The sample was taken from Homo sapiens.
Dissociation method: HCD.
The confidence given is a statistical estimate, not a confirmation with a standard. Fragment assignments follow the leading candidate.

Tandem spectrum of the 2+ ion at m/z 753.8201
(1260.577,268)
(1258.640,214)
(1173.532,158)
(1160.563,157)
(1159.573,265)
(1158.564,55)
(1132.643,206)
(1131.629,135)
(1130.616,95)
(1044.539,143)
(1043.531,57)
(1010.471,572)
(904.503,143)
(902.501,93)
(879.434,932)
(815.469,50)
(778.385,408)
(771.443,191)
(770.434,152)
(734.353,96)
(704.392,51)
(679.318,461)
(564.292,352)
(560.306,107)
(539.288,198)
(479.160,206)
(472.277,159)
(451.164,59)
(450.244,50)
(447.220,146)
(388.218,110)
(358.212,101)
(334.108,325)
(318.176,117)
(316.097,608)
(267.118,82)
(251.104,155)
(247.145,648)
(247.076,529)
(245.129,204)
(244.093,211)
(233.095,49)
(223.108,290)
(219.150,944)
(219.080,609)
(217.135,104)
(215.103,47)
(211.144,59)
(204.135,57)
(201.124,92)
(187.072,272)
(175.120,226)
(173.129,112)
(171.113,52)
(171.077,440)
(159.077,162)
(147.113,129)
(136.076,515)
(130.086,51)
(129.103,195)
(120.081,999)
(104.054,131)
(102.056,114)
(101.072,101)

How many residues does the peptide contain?
It contains 12 residues.

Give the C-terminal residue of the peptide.
Arginine, written R.

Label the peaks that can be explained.
- 101.072: immonium Q
- 104.054: immonium M
- 120.081: immonium F
- 136.076: immonium Y
- 173.129: TV-28 internal
- 175.120: y1
- 201.124: TV internal
- 215.103: VD internal
- 219.080: a2
- 223.108: SY-28 internal
- 233.095: MT internal
- 247.076: b2
- 251.104: SY internal
- 316.097: b3-18
- 334.108: b3
- 450.244: y3
- 479.160: b4-18
- 564.292: y4
- 679.318: y5
- 778.385: y6
- 879.434: y7
- 1010.471: y8
- 1173.532: y9
- 1260.577: y10

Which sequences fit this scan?
DMSYMTVDNFQR 0.99

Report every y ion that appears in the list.
y1, y3, y4, y5, y6, y7, y8, y9 and y10.

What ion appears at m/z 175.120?
m/z 175.120 is identified as y1, representing the last residue (R), charge 1+.

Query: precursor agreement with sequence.
The calculated m/z is 753.8212, so the error is -1.5 ppm.

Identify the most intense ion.
The ion immonium F accounts for m/z 120.081: the immonium ion of phenylalanine.